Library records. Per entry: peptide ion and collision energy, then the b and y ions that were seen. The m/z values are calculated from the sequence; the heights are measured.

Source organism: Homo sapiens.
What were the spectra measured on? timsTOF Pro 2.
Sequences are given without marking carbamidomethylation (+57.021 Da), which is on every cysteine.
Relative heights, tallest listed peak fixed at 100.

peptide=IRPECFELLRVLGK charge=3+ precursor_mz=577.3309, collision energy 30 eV
<pre>
1363.740|50 [y11]
1074.667|53 [y9]
1045.514|27 [b8]
932.429|36 [b7]
927.599|33 [y8]
803.387|65 [b6]
798.556|94 [y7]
792.440|66 [b13 2+]
763.929|98 [b12 2+]
730.900|78 [y12 2+]
707.387|62 [b11 2+]
685.472|37 [y6]
682.374|84 [y11 2+]
657.853|96 [b10 2+]
656.318|62 [b5]
617.852|100 [y10 2+]
579.802|28 [b9 2+]
572.388|58 [y5]
496.288|63 [b4]
466.718|59 [b7 2+]
464.303|84 [y8 2+]
416.287|46 [y4]
402.197|64 [b6 2+]
399.782|68 [y7 2+]
367.245|55 [b3]
343.240|88 [y6 2+]
328.663|61 [b5 2+]
270.192|72 [b2]
248.648|60 [b4 2+]
</pre>

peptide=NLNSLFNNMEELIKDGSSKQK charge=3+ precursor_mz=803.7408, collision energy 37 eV
<pre>
1361.727|22 [y12]
1091.544|83 [y19 2+]
1048.488|15 [b9]
1034.523|61 [y18 2+]
991.007|41 [y17 2+]
990.558|26 [y9]
934.465|28 [y16 2+]
917.448|18 [b8]
916.946|18 [b16 2+]
860.930|100 [y15 2+]
803.909|23 [y14 2+]
803.405|37 [b7]
749.379|33 [y7]
746.887|47 [y13 2+]
689.362|35 [b6]
634.352|97 [y6]
577.330|33 [y5]
552.325|30 [y10 2+]
542.293|23 [b5]
490.298|40 [y4]
429.209|47 [b4]
342.177|26 [b3]
228.134|34 [b2]
</pre>

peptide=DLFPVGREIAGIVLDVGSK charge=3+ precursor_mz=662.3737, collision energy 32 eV
<pre>
1155.616|13 [b11]
958.557|36 [y10]
887.520|46 [y9]
879.001|52 [y17 2+]
830.498|89 [y8]
805.467|69 [y16 2+]
717.414|40 [y7]
707.407|87 [y14 2+]
618.346|45 [y6]
600.845|50 [y12 2+]
505.262|77 [y5]
376.187|100 [b3]
229.118|75 [b2]
</pre>

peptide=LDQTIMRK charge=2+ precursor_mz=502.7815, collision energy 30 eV
<pre>
891.472|45 [y7]
858.450|33 [b7]
776.445|100 [y6]
648.386|31 [y5]
547.338|31 [y4]
434.254|42 [y3]
303.214|56 [y2]
</pre>

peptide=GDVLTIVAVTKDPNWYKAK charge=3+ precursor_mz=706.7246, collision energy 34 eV
<pre>
1423.779|10 [b14]
1250.653|2 [y10]
1212.683|14 [b12]
1149.605|11 [y9]
1021.510|34 [y8]
973.559|31 [y17 2+]
924.025|43 [y16 2+]
906.483|16 [y7]
868.514|28 [b9]
867.483|100 [y15 2+]
816.959|47 [y14 2+]
809.430|16 [y6]
769.445|25 [b8]
760.417|41 [y13 2+]
712.393|2 [b14 2+]
710.883|58 [y12 2+]
698.408|3 [b7]
695.388|21 [y5]
675.364|20 [y11 2+]
625.830|29 [y10 2+]
599.340|24 [b6]
575.306|27 [y9 2+]
511.259|28 [y8 2+]
509.308|20 [y4]
486.256|24 [b5]
453.745|30 [y7 2+]
385.208|30 [b4]
272.124|75 [b3]
</pre>

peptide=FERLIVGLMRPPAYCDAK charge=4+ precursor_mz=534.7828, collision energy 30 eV
<pre>
921.413|35 [y8]
824.361|21 [y7]
815.477|45 [b7]
739.368|26 [y13 2+]
689.834|100 [y12 2+]
661.323|56 [y11 2+]
659.388|54 [b5]
656.271|47 [y5]
604.781|42 [y10 2+]
546.303|31 [b4]
539.261|40 [y9 2+]
530.305|27 [b9 2+]
493.208|31 [y4]
433.219|59 [b3]
</pre>

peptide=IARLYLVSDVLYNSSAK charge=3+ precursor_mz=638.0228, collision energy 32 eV
<pre>
1458.747|2 [y13]
1406.804|2 [b12]
1243.741|9 [b11]
1182.600|10 [y11]
1130.657|16 [b10]
1083.532|40 [y10]
1031.588|39 [b9]
996.500|14 [y9]
916.561|24 [b8]
883.478|12 [b16 2+]
881.473|28 [y8]
864.470|12 [y15 2+]
829.529|35 [b7]
782.404|76 [y7]
730.461|42 [b6]
669.320|100 [y6]
617.377|27 [b5]
565.832|25 [b10 2+]
516.298|22 [b9 2+]
506.257|50 [y5]
458.784|20 [b8 2+]
454.314|15 [b4]
415.268|30 [b7 2+]
392.214|19 [y4]
391.706|25 [y7 2+]
365.734|29 [b6 2+]
341.230|28 [b3]
</pre>

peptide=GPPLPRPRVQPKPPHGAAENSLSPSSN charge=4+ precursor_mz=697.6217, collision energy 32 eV
<pre>
1192.651|19 [b23 2+]
1049.077|35 [b20 2+]
927.534|31 [b18 2+]
892.016|24 [b17 2+]
710.930|46 [b13 2+]
662.404|37 [b12 2+]
491.210|93 [y5]
404.178|100 [y4]
365.218|25 [b4]
</pre>

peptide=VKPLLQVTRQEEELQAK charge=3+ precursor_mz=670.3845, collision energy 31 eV
<pre>
1231.628|29 [y10]
974.479|18 [y8]
891.491|100 [y15 2+]
842.965|53 [y14 2+]
786.423|82 [y13 2+]
729.881|9 [y12 2+]
717.378|33 [y6]
588.335|24 [y5]
325.223|56 [b3]
228.171|48 [b2]
</pre>

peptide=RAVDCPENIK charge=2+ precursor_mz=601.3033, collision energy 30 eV
<pre>
942.410|35 [b8]
828.367|36 [b7]
760.366|24 [y6]
602.271|36 [b5]
442.241|100 [b4]
374.240|49 [y3]
</pre>